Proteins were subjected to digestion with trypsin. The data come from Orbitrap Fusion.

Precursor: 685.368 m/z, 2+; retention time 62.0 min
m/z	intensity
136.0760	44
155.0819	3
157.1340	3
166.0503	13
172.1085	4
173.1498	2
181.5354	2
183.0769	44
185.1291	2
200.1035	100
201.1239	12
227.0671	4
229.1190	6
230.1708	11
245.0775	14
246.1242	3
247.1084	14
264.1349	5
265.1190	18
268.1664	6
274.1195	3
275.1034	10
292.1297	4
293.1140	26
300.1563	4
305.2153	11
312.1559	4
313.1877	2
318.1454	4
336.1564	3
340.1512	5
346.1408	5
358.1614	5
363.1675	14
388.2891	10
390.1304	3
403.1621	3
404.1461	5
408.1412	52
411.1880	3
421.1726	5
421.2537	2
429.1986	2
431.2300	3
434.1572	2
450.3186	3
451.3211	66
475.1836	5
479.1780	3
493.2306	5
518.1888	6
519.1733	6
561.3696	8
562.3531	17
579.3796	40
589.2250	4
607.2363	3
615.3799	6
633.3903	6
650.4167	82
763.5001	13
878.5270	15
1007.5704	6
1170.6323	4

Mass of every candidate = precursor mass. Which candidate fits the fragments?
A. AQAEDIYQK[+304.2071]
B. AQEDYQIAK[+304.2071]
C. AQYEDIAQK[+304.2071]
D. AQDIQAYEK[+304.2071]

C = AQYEDIAQK[+304.2071]. Matched b and y ions: 4 for A, 5 for B, 10 for C and 3 for D.

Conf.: near certain
Marked peaks:
y1 451.32
y2 579.38
y3 650.42
y4 763.50
y5 878.53
y6 1007.57
y7 1170.63
b2 200.10
b3 363.17
b5 607.24
y2-H2O 561.37
y2-NH3 562.35
y3-NH3 633.39
b2-NH3 183.08
b3-NH3 346.14
b4-NH3 475.18
b5-H2O 589.23
a2 172.11
int IA-CO 157.13
int IA 185.13
int DI-CO 201.12
int ED-H2O 227.07
int DI 229.12
int ED 245.08
int QY-CO 264.13
int YE-CO 265.12
int YE-H2O 275.10
int QY 292.13
int YE 293.11
int DIA 300.16
int IAQ 313.19
int EDI-H2O 340.15
int EDI 358.16
int YED-H2O 390.13
int QYE-H2O 403.16
int YED 408.14
int QYE 421.17
int EDIA 429.20
immonium Y 136.08
tag ion 305.22